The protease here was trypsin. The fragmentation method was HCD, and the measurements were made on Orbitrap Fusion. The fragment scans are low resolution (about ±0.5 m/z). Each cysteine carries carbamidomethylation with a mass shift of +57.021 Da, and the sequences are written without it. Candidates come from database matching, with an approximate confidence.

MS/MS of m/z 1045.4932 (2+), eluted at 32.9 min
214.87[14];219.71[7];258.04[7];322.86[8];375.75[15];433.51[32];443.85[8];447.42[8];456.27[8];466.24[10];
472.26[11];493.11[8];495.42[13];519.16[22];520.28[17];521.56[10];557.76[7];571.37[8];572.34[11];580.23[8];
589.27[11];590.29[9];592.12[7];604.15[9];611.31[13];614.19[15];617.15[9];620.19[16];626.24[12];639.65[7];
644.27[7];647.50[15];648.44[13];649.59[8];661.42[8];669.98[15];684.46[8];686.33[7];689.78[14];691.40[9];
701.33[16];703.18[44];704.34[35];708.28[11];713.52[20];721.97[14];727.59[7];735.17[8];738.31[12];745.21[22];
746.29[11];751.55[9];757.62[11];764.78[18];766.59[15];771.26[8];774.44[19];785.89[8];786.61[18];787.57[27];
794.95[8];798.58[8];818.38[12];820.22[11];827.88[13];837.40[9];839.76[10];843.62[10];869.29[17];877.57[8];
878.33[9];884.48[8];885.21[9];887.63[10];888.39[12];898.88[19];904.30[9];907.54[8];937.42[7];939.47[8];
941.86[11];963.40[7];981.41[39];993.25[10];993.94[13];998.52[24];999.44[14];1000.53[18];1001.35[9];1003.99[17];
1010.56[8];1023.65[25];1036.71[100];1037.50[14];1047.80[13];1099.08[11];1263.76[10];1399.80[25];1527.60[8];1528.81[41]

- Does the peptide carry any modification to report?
  No modification to report.

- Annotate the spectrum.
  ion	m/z
b3+	433.51
y4+	519.16
y5-H2O+	572.34
y6+	691.40
y16++	907.54
precursor-H2O++	1036.71
y11+	1263.76
b12+	1399.80
y14+	1528.81

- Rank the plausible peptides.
  IYREPPASCPVETAPSCR [0.99]

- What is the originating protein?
  Uncharacterized protein (KEC54_06745, A0AAX3WL47), residues 89 to 106 (not unique: other genes encoding it, 2).

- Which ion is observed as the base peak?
  The peak at m/z 1036.71 is precursor-H2O++: the whole peptide after loss of water.